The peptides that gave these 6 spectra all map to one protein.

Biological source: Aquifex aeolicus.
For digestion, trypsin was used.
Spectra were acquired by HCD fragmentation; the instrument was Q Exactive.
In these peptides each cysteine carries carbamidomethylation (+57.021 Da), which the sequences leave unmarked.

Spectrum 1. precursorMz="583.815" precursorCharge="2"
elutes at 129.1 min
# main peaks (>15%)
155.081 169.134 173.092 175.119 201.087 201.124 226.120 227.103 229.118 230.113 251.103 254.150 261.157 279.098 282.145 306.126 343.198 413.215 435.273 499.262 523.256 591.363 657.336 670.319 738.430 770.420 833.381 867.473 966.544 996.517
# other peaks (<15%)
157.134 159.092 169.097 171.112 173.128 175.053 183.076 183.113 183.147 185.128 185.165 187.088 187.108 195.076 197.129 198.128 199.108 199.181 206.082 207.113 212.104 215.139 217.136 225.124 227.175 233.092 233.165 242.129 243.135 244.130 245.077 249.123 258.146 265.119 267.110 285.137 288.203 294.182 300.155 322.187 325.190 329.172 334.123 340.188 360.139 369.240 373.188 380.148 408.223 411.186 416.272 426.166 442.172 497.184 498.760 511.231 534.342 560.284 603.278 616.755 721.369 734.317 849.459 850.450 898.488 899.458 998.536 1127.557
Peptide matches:
#1 EAVEFGVLFR	99%
Fragment annotation: a2 = 173.092 | y1 = 175.119 | b2-H2O = 183.076 | b2 = 201.087 | b3-H2O = 282.145 | b3 = 300.155 | y2 = 322.187 | b4-H2O = 411.186 | y3 = 435.273 | y4 = 534.342 | y5 = 591.363 | y6 = 738.430 | y7-H2O = 849.459 | y7-NH3 = 850.450 | y7 = 867.473 | y8 = 966.544
Probable co-eluting peptide: DYTQLMPEIPFHEK, charge 3, m/z 583.28; its peaks: b2 = 279.098 | b3 = 380.148 | y3 = 413.215 | y4 = 560.284 | y5 = 657.336 | y6 = 770.420 | y7 = 899.458 | y8 = 996.517 | y9 = 1127.557

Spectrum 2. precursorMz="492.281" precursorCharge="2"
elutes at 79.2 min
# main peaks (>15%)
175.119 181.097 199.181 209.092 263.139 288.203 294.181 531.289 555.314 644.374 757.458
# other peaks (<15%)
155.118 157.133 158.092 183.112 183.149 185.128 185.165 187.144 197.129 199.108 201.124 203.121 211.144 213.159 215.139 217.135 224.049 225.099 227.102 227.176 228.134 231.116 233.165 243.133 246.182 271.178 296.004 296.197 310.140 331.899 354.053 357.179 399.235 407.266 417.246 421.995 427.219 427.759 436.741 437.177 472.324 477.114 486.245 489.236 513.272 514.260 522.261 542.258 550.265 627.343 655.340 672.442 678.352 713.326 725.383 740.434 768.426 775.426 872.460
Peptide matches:
#1 EPLINELR	99%
Fragment annotation: y1-NH3 = 158.092 | y1 = 175.119 | internal-PL-CO = 183.149 | a2 = 199.108 | internal-LI-CO = 199.181 | b2-H2O = 209.092 | internal-PL = 211.144 | internal-EL-CO = 215.139 | b2 = 227.102 | internal-LI = 227.176 | internal-IN = 228.134 | internal-EL = 243.133 | y2-NH3 = 271.178 | y2 = 288.203 | internal-INE = 357.179 | y3-H2O = 399.235 | y3 = 417.246 | y7^2 = 427.759 | y4-NH3 = 514.260 | y4 = 531.289 | y5-NH3 = 627.343 | y5 = 644.374 | b6-H2O = 678.352 | y6-NH3 = 740.434 | y6 = 757.458
Probable co-eluting peptide: SHPDIYPIPPDVK, charge 3, m/z 493.26; its peaks: b2 = 225.099 | y2 = 246.182 | b4 = 437.177 | b5 = 550.265 | y5 = 555.314 | b6 = 713.326

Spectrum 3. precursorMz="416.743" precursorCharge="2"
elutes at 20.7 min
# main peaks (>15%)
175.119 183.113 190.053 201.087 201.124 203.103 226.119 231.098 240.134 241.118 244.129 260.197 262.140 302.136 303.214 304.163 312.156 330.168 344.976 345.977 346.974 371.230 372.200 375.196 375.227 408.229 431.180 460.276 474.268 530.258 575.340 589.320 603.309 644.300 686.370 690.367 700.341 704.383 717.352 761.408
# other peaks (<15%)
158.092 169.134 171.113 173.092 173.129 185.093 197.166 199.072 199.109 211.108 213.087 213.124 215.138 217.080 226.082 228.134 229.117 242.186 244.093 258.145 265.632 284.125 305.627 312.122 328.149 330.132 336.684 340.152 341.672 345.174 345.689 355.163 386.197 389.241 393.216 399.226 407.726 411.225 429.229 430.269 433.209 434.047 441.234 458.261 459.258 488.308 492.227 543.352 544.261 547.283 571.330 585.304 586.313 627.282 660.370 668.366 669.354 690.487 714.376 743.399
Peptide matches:
#1 KESILDK	99%
Fragment annotation: b2-H2O = 240.134 | b2-NH3 = 241.118 | y2-H2O = 244.129 | b2 = 258.145 | y2 = 262.140 | internal-ESI-H2O = 312.156 | b3-NH3 = 328.149 | internal-ESI = 330.168 | b3 = 345.174 | y3 = 375.227 | p-NH3^2 = 408.229 | a4 = 430.269 | b4-NH3 = 441.234 | b4 = 458.261 | y4 = 488.308 | y5 = 575.340 | b6-H2O = 668.366 | b6 = 686.370 | y6 = 704.383

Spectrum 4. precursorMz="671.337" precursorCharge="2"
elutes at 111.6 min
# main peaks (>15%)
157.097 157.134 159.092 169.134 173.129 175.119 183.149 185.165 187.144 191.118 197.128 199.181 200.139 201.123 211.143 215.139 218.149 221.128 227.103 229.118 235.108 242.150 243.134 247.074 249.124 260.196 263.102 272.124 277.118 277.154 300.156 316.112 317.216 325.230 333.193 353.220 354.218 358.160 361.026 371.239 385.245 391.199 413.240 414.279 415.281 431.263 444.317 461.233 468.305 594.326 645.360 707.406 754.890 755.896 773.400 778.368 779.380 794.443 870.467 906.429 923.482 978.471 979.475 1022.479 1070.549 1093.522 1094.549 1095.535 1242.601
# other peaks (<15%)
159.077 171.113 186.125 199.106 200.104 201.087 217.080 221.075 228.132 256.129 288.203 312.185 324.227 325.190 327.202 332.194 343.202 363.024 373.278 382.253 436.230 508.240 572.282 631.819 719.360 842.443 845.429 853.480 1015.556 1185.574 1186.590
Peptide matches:
#1 VGDFESLYNVAK	99%
Fragment annotation: b2 = 157.097 | y2-H2O = 200.139 | y2-NH3 = 201.123 | y2 = 218.149 | b3 = 272.124 | y3 = 317.216 | internal-LYN = 391.199 | y4 = 431.263 | y5 = 594.326 | y6 = 707.406 | y7 = 794.443 | y8 = 923.482 | y9 = 1070.549 | y10 = 1185.574 | y11 = 1242.601

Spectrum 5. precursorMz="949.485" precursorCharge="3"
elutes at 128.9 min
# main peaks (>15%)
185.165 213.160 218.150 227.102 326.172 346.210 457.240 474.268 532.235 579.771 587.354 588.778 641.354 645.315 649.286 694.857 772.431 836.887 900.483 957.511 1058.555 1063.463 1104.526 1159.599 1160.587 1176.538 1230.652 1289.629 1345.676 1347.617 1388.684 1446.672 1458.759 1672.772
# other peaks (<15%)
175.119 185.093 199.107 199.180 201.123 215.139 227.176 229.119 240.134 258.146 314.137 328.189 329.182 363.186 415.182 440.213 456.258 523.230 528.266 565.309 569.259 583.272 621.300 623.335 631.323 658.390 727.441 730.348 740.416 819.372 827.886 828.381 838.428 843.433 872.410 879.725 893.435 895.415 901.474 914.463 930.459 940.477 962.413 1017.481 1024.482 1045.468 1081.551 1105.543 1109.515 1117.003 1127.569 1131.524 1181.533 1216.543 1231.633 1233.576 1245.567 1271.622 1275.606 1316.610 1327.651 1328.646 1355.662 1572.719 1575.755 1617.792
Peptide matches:
#1 FDKEEPSETLLVIDATTGQNAIQQAK	99%
Fragment annotation: internal-PS = 185.093 | internal-LV-CO = 185.165 | internal-EP-CO = 199.107 | internal-LL-CO = 199.180 | y2-NH3 = 201.123 | internal-LV = 213.160 | internal-TL = 215.139 | y2 = 218.150 | internal-EP = 227.102 | internal-LL = 227.176 | internal-ID = 229.119 | internal-KE-H2O = 240.134 | internal-KE = 258.146 | internal-EPS = 314.137 | internal-VID = 328.189 | y3-NH3 = 329.182 | y3 = 346.210 | internal-PSET = 415.182 | y4-H2O = 456.258 | y4-NH3 = 457.240 | y4 = 474.268 | b9-H2O^2 = 523.230 | internal-PSETL = 528.266 | b9^2 = 532.235 | b10-H2O^2 = 579.771 | y5 = 587.354 | b10^2 = 588.778 | y6-NH3 = 641.354 | b11^2 = 645.315 | b5 = 649.286 | y6 = 658.390 | b12^2 = 694.857 | y7 = 772.431 | y8 = 900.483 | y9-NH3 = 940.477 | y9 = 957.511 | b8 = 962.413 | y10 = 1058.555 | b9 = 1063.463 | y11 = 1159.599 | b10 = 1176.538 | y12 = 1230.652 | b11-H2O = 1271.622 | b11 = 1289.629 | y13-H2O = 1327.651 | y13-NH3 = 1328.646 | y13 = 1345.676 | b12 = 1388.684 | y14 = 1458.759

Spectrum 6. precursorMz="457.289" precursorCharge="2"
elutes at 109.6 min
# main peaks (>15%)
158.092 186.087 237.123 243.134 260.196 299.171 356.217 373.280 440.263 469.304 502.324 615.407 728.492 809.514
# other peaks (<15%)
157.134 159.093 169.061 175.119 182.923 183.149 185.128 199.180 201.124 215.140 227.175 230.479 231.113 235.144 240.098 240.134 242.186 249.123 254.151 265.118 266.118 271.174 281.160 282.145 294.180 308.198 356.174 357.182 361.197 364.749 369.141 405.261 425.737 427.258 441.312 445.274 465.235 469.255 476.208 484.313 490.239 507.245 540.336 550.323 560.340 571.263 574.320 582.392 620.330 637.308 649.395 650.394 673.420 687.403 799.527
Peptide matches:
#1 NAILELIK	99%
Fragment annotation: internal-AI-CO = 157.134 | a2 = 158.092 | b2-NH3 = 169.061 | internal-AI = 185.128 | b2 = 186.087 | internal-IL-CO = 199.180 | internal-LE-CO = 215.140 | internal-IL = 227.175 | y2-H2O = 242.186 | internal-LE = 243.134 | y2 = 260.196 | a3 = 271.174 | b3-H2O = 281.160 | b3-NH3 = 282.145 | b3 = 299.171 | internal-ILE = 356.217 | y6^2 = 364.749 | y3 = 373.280 | internal-AILE = 427.258 | internal-ILEL = 469.304 | y4-H2O = 484.313 | y4 = 502.324 | y5 = 615.407 | y6 = 728.492 | y7 = 799.527

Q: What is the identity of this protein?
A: Signal recognition particle receptor FtsY (ftsY, O67066).

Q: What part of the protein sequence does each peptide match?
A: NAILELIK (20-27), VGDFESLYNVAK (102-113), KESILDK (161-167), EAVEFGVLFR (177-186), EPLINELR (358-365), FDKEEPSETLLVIDATTGQNAIQQAK (374-399).

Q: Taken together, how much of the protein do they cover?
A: Of the 461 residues in the protein, the peptides cover 71, or 15%.